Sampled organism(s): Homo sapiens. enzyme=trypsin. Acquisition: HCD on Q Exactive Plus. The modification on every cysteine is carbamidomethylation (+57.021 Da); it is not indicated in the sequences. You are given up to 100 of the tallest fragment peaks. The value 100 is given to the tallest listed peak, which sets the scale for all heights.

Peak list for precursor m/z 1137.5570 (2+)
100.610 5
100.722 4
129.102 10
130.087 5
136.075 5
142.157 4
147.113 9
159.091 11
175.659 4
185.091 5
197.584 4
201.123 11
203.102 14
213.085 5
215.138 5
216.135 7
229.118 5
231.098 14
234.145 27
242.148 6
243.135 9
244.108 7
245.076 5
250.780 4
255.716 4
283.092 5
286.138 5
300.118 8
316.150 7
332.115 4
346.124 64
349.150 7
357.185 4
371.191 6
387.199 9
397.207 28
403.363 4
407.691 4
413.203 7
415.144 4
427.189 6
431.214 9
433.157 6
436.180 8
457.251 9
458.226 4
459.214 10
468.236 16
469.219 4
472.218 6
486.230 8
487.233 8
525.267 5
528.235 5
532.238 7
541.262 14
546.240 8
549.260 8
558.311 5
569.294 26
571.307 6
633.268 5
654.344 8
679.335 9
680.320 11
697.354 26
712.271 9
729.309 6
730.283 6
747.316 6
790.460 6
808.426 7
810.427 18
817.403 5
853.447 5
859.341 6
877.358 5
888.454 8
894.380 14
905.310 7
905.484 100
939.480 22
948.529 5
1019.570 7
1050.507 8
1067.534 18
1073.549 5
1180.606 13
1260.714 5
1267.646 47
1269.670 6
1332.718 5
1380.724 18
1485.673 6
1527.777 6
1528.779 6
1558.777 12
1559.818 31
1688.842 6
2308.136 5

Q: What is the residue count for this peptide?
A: 20 residues.

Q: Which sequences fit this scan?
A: TEDLSSNFLSLQEIQTAYSK
Match probability: 0.99

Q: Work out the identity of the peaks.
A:
129.102  y1-H2O
130.087  y1-NH3
136.075  Imm-Y
147.113  y1
201.123  int LS
203.102  a2
213.085  b2-H2O
215.138  int EI-CO
216.135  y2-H2O
229.118  int DL
231.098  b2
234.145  y2
242.148  int LQ
243.135  int EI
245.076  int ED
316.150  int DLS
346.124  b3
349.150  int SNF
371.191  int LQE
397.207  y3
431.214  a4
436.180  int SSNF
458.226  int SLQE
459.214  b4
468.236  y4
528.235  b5-H2O
546.240  b5
569.294  y5
633.268  b6
679.335  y6-H2O
680.320  y6-NH3
697.354  y6
729.309  b7-H2O
730.283  b7-NH3
747.316  b7
810.427  y7
877.358  b8-NH3
894.380  b8
939.480  y8
1050.507  y9-NH3
1067.534  y9
1180.606  y10
1267.646  y11
1380.724  y12
1527.777  y13
1528.779  y13 13C

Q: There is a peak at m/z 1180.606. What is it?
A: m/z 1180.606 is assigned as y10, that is, the last 10 residues (LQEIQTAYSK), charge 1+.